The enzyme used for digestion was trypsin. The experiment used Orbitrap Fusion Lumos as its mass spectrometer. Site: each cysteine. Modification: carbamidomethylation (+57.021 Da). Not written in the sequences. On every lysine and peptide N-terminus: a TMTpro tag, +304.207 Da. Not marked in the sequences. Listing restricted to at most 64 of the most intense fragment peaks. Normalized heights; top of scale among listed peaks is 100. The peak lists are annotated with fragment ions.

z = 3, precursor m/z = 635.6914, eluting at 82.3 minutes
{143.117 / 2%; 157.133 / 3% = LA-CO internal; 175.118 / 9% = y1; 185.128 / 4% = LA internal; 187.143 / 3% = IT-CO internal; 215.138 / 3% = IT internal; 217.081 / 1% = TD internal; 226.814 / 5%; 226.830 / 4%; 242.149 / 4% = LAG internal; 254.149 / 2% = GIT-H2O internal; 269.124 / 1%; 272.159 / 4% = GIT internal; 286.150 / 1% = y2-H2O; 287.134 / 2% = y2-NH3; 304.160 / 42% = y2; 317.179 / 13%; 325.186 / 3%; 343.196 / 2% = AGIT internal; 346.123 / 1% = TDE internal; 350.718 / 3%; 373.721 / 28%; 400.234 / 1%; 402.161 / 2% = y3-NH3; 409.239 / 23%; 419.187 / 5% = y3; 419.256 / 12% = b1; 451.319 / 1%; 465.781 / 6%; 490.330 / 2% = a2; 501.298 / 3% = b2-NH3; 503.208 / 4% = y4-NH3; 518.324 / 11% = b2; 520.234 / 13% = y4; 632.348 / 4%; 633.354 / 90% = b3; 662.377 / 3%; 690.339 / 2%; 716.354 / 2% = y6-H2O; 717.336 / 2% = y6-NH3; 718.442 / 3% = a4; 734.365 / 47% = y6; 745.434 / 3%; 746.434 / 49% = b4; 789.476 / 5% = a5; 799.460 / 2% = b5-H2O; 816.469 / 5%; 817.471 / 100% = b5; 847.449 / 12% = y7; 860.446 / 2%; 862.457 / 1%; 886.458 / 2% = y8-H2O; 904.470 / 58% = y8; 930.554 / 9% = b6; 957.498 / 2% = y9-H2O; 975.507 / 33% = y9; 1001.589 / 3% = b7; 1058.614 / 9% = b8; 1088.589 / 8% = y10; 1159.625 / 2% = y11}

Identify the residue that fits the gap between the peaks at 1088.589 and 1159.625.
With a residue mass of 71.037, alanine (A) matches the gap of 71.036.

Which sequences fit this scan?
1. NVDLALAGITITDER 0.99

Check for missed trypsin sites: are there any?
There are none.

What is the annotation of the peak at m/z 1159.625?
The peak at m/z 1159.625 is y11: the last 11 residues (ALAGITITDER), charge 1+.